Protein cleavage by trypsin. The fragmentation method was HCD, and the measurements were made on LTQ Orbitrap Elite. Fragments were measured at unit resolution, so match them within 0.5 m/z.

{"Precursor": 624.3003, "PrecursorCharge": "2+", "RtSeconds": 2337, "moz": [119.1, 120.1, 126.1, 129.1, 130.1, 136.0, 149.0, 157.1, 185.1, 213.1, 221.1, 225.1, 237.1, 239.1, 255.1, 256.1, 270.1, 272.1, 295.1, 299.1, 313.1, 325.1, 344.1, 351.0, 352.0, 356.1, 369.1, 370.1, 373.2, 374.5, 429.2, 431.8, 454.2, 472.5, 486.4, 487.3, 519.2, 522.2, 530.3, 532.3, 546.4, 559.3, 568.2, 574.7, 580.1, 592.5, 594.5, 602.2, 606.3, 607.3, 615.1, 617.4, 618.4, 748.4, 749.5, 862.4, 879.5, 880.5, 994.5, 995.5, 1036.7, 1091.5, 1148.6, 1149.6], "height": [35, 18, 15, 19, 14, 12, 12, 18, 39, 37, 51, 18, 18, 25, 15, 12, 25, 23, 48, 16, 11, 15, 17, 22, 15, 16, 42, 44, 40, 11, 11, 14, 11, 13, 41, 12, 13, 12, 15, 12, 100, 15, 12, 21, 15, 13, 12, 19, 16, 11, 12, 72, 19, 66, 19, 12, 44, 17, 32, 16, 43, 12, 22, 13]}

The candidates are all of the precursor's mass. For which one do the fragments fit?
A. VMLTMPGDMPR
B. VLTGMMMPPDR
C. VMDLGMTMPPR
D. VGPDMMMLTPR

The answer is VGPDMMMLTPR, option D. Matched b and y ions stand at 4 for A, 5 for B, 6 for C and 14 for D.

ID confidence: near certain
Interpreted peaks:
ion	m/z
a2+	129.1
b2+	157.1
y2+	272.1
b4+	369.1
y3+	373.2
y4+	486.4
y4+ iso1	487.3
y9++	546.4
y5+	617.4
y5+ iso1	618.4
y6+	748.4
y6+ iso1	749.5
y7-NH3+	862.4
y7+	879.5
y7+ iso1	880.5
y8+	994.5
y8+ iso1	995.5
y9+	1091.5
y10+	1148.6
y10+ iso1	1149.6